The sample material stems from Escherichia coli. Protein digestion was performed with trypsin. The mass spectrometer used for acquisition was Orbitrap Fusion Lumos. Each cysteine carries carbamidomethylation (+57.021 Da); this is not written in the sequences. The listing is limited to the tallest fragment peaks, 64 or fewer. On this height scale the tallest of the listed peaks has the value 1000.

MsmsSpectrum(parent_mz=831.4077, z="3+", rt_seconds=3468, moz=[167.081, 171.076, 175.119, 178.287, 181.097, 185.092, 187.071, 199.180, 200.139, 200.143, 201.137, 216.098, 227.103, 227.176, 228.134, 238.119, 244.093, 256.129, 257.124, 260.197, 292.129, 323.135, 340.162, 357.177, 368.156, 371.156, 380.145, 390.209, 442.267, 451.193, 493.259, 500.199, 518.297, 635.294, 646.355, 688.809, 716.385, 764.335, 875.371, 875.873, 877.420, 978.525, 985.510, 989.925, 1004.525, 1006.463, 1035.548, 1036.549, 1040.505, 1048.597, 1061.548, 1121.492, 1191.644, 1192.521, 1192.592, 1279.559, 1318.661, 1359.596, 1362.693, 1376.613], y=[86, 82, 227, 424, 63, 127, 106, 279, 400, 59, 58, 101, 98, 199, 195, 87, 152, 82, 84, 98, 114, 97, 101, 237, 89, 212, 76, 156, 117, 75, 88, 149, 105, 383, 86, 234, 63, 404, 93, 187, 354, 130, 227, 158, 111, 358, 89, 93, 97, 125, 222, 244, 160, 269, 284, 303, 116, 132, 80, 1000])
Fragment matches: 167.081 (internal PS-H2O); 175.119 (y1); 185.092 (internal PS); 187.071 (internal AD); 199.180 (a2); 216.098 (internal TN); 227.176 (b2); 238.119 (internal PSA-H2O); 244.093 (internal EN); 256.129 (internal PSA); 257.124 (internal QQ); 292.129 (internal YQ); 357.177 (internal LEN); 371.156 (internal PSAD); 390.209 (y3); 500.199 (internal PSADE); 518.297 (b4); 635.294 (y5); 646.355 (b5); 688.809 (y12++); 764.335 (y6); 877.420 (y7); 985.510 (b8-H2O); 1006.463 (y8); 1121.492 (y9); 1192.521 (y10); 1279.559 (y11); 1359.596 (y12-NH3); 1376.613 (y12)
Candidate: ILYQQQQTLPSADELENMTNR, probability 0.99
Modified residues: none; Chemical formula: C105H170N30O38S; Theoretical neutral mass: 2491.2013 Da; Precursor mass error: -0.0 ppm; Explained intensity: 61%; Bond coverage: 13 of 20; Protein: Mechanosensitive channel MscK (mscK, P77338); Protein positions: 348-368; Protein's organism: Escherichia coli; Order not fixed by the main ion series: Y3-Q4, Q6-L9, N17-M18, T19-N20